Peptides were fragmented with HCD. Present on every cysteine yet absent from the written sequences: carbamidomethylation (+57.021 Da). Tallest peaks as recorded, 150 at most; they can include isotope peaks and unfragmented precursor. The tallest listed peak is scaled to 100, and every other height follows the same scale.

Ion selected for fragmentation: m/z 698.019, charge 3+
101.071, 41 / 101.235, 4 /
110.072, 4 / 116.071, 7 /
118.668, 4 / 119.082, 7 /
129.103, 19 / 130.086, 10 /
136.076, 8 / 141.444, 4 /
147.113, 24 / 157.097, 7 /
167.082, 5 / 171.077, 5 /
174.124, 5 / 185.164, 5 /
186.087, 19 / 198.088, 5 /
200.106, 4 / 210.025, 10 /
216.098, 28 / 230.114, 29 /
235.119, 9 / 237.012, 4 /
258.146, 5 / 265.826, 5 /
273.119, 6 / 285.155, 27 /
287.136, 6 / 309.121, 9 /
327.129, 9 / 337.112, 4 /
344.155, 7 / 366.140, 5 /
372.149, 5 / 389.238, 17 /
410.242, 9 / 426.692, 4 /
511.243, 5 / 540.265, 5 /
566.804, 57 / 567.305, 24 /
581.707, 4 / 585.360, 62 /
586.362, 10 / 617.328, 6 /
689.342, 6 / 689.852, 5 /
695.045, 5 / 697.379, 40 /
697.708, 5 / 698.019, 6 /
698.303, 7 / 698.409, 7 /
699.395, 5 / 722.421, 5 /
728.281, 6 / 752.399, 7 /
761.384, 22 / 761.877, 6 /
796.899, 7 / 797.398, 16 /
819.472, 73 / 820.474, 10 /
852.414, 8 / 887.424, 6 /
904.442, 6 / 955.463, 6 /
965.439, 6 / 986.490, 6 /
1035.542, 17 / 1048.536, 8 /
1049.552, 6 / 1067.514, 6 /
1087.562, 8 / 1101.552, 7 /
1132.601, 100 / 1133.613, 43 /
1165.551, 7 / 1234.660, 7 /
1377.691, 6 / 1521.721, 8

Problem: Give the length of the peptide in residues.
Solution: Its length is 21 residues.

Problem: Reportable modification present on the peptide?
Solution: None.

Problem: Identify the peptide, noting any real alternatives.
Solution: VGQSQAGSGSTPSEPHPVLEK
P(correct): 99%

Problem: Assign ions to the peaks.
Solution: imm. Q 101.071 | imm. H 110.072 | a2 129.103 | y1-NH3 130.086 | y1 147.113 | b2 157.097 | int GQ 186.087 | int QS-H2O 198.088 | int QS 216.098 | int PH 235.119 | y2-H2O 258.146 | int GQS 273.119 | b3 285.155 | int SQA 287.136 | int QSQ 344.155 | y3 389.238 | y7 2+ 410.242 | y10 2+ 566.804 | y10 2+ isotope 567.305 | y5 585.360 | y5 isotope 586.362 | y11 2+ 617.328 | p 3+ 698.019 | y6 722.421 | y15 2+ 761.384 | y16 2+ 796.899 | y7 819.472 | y7 isotope 820.474 | b18 2+ 852.414 | y18 2+ 904.442 | y9 1035.542 | y10 1132.601 | y10 isotope 1133.613 | y13 1377.691